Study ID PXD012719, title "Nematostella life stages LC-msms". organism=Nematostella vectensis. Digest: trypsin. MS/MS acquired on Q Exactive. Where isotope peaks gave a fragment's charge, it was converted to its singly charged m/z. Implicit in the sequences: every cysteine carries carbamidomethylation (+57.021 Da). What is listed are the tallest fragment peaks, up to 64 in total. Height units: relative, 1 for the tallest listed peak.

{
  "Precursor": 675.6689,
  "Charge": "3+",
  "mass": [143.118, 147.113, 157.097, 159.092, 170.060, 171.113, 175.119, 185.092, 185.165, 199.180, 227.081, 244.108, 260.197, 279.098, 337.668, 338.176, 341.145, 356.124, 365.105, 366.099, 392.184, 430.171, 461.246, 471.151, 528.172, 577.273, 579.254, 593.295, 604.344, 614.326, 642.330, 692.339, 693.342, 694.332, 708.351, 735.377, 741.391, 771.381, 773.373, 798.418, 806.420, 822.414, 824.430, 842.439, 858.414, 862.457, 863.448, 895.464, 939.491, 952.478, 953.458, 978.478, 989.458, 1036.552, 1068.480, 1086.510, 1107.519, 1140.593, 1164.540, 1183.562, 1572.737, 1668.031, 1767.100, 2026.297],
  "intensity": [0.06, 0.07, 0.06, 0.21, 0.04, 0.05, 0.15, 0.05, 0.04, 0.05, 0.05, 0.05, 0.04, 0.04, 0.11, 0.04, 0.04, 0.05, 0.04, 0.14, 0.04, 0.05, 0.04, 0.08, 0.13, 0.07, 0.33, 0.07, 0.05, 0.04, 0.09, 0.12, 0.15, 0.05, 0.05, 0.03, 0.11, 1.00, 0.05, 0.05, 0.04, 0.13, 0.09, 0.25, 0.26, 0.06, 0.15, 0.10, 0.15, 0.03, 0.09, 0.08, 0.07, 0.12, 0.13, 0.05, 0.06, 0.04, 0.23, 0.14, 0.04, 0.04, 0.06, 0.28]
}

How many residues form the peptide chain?
17 residues in total.

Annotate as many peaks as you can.
175.119: y(1)+ +R
577.273: y(4)+ +ECL
337.668: y(5)++ +P
771.381: y(6)+ +P
858.414: y(7)+ +S
989.458: y(8)+ +M
1086.510: y(9)+ +P
1183.562: y(10)+ +P
692.339: y(12)++ +VT
279.098: b(2)+ +YD
392.184: b(3)+ +L
642.330: b(5)+ +LH
741.391: b(6)+ +V
842.439: b(7)+ +T
939.491: b(8)+ +P
1036.552: b(9)+ +P
824.430: b(7)-H2O+
461.246: b(8)-H2O++
614.326: a(5)+
157.097: internal SP-CO
185.092: internal SP

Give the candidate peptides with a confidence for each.
YDLLHVTPPMSPPECLR
Match confidence: very high
Next best: none found

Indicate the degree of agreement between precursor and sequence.
A theoretical m/z of 675.6693 puts the error at -0.5 ppm.

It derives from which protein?
Sulfide:quinone oxidoreductase, mitochondrial (NEMVEDRAFT_v1g157740, A7REX4), residues 281 to 297 (shared; other genes: 1).